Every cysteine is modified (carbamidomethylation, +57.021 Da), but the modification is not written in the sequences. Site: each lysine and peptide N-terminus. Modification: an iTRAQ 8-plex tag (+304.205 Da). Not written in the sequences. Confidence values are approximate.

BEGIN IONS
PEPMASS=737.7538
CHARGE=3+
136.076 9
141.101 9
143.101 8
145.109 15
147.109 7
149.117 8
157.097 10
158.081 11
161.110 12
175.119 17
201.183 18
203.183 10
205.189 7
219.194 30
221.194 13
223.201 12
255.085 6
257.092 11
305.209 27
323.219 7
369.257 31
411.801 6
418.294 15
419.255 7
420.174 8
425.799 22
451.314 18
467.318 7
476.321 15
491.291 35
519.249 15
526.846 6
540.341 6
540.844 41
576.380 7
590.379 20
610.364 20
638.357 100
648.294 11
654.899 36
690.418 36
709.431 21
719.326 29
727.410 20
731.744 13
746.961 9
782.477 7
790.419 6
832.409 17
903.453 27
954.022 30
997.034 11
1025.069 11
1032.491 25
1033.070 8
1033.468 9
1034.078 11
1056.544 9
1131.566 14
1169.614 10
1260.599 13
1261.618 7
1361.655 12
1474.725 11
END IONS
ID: KLTEVEALAETNER (prob. 99%)
Modifications: only the fixed ones
Chemical formula: C81[13C]14H163N25[15N]2O32
Calculated mass: 2210.2368 Da
Cleavages seen: 11 of 13
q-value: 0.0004
Protein's organism: Phaeodactylum tricornutum
Observed mass: 2210.240 Da
Peak identities: 175.119: y_1; 305.209: whole tag; 369.257: b_1^2; 425.799: b_2^2; 467.318: b_3-18^2; 476.321: b_3^2; 519.249: y_4; 540.844: b_4^2; 590.379: b_5^2; 648.294: y_5; 654.899: b_6^2; 690.418: b_7^2; 719.326: y_6; 731.744: parent-18^3; 746.961: b_8^2; 782.477: b_9^2; 832.409: y_7; 903.453: y_8; 1032.491: y_9; 1131.566: y_10; 1260.599: y_11; 1361.655: y_12; 1474.725: y_13

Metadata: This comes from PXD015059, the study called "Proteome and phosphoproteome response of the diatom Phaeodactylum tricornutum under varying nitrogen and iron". Organism of origin: Phaeodactylum tricornutum. Sample details: material: cells. Protease: trypsin. Spectra from LTQ Orbitrap Velos.